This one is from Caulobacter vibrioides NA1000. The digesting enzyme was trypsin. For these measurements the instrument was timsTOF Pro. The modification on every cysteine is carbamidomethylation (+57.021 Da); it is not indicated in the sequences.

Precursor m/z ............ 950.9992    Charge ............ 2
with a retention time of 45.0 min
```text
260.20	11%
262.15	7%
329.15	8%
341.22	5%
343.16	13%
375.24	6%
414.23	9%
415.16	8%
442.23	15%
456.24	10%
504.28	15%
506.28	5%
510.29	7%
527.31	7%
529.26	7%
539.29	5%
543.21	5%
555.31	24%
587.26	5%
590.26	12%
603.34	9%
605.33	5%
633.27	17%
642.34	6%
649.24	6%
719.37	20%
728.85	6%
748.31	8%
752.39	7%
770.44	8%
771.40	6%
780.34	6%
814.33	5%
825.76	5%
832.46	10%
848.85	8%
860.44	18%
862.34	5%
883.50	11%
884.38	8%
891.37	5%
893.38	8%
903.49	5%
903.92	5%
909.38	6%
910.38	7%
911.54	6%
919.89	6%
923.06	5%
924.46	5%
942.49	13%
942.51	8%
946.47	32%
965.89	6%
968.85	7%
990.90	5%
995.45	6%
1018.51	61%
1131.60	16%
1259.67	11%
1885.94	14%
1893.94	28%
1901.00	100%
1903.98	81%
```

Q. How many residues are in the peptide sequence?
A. 17 residues in total.

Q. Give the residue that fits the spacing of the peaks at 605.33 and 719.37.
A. The gap comes to 114.04. The residue that fits is asparagine (N), residue mass 114.04.

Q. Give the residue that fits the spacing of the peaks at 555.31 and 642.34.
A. The distance between the peaks is 87.03, which fits the residue mass of serine (S), 87.03.

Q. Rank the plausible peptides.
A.
1. VNDLLSQIDALNTDITR (near certain, 99%)

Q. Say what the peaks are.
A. [(329.15, "b3"), (343.16, "int. NDL"), (414.23, "a4"), (442.23, "b4"), (504.28, "y4"), (555.31, "b5"), (605.33, "y5"), (642.34, "b6"), (719.37, "y6"), (752.39, "b7-H2O"), (832.46, "y7"), (883.50, "b8"), (903.49, "y8"), (942.49, "parent-NH3(2+)"), (1018.51, "y9"), (1131.60, "y10"), (1259.67, "y11"), (1901.00, "parent")]

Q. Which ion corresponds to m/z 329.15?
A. What appears at m/z 329.15 is b3, namely the first 3 residues (VND), charge 1+.